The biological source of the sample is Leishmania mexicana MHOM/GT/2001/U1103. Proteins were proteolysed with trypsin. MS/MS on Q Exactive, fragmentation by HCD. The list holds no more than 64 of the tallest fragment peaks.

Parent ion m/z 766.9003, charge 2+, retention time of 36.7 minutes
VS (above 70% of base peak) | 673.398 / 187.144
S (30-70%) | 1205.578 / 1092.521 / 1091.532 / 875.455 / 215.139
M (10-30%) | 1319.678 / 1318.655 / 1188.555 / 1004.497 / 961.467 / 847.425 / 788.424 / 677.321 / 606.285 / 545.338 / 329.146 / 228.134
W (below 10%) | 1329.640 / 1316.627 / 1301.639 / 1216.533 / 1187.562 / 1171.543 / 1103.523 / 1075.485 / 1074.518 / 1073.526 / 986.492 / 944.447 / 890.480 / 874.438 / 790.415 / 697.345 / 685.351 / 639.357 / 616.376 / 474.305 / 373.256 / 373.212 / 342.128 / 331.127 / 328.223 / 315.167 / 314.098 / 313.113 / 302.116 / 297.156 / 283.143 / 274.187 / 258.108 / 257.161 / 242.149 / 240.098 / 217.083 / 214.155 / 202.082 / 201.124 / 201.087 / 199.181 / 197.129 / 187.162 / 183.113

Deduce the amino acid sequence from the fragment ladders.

The precursor's neutral mass is 1531.786 Da, given m/z 766.9003 and charge 2+.

y series, read from the C-terminus, beginning at water plus a proton (19.018):
y2 274.187: +255.169 = a gap that may be R + V (this step gives no order)
y3 373.256: +99.069 = V
y4 474.305: +101.049 = T
y5 545.338: +71.033 = A
y6 616.376: +71.038 = A
y7 673.398: +57.022 = G
y8 788.424: +115.026 = D
y9 875.455: +87.031 = S
y10 1004.497: +129.042 = E
y11 1091.532: +87.035 = S
y12 1205.578: +114.046 = N
y13 1318.655: +113.077 = L/I
Remaining mass between the last y ion and MH+: 214.14 = a gap that may be L/I + T (this step gives no order)

From the N-terminus, the b series, with one proton (1.007) as its origin:
b2 215.139: +214.132 = a gap that may be L/I + T (this step gives no order)
b3 328.223: +113.084 = L/I

These steps get as far as <gap 214.132>LNSESDGAATV<gap 255.169>, leaving the gaps open. L is written for L/I.

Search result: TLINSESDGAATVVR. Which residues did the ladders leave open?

Gap 214.132 -> TL (214.132)
Gap 255.169 -> VR (255.170)
Peptide mass: 1531.784 Da (calculated).

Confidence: confident, 99%
What each peak is:
int(TV-H2O) 183.113
a2 187.144
b2-H2O 197.129
int(TV) 201.124
int(NS) 202.082
b2 215.139
int(SE) 217.083
int(IN) 228.134
y2-NH3 257.161
y2 274.187
int(INS-H2O) 297.156
int(NSE-H2O) 313.113
int(INS) 315.167
b3 328.223
int(NSE) 331.127
y3 373.256
y4 474.305
y5 545.338
y6 616.376
y7 673.398
y8 788.424
y9 875.455
y10-H2O 986.492
y10 1004.497
y11-H2O 1073.526
y11-NH3 1074.518
y11 1091.532
y12-H2O 1187.562
y12-NH3 1188.555
y12 1205.578
y13-NH3 1301.639
y13 1318.655
Likely interfering peptide: AEQLMNGLASEQSR/2 at m/z 767.37, with b2 201.087, b3 329.146, y5 606.285, y6 677.321, y8 847.425, y9 961.467